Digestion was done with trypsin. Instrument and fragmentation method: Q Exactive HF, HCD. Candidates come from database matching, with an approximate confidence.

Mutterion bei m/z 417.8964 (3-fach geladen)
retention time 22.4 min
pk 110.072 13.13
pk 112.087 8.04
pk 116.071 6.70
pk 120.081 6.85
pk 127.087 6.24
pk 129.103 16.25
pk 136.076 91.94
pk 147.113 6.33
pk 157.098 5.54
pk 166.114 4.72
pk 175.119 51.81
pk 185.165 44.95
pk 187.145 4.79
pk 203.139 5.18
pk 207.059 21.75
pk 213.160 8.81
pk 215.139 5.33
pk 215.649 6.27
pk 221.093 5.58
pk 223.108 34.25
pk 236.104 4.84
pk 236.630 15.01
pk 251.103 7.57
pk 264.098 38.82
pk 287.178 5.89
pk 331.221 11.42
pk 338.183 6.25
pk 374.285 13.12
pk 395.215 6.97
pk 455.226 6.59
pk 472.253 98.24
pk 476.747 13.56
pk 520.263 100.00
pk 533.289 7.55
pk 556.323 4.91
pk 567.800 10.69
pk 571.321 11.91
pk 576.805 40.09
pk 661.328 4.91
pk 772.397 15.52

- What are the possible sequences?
  VLSYSELERR - high

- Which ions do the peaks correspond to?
  y8^2+	520.263
Y immonium	136.076
y1	175.119
a2	185.165
y9^2+	576.805
int. SY-CO	223.108
y6-NH3	772.397
y7^2+	476.747
y2	331.221
y9-H2O^2+	567.800
b2	213.160
R-NH3 immonium	112.087
int. SY	251.103
y6^2+	395.215
y4^2+	287.178
y4-NH3	556.323
y2^2+	166.114

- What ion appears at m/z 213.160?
  For m/z 213.160, the assignment is b2: the first 2 residues (VL), charge 1+.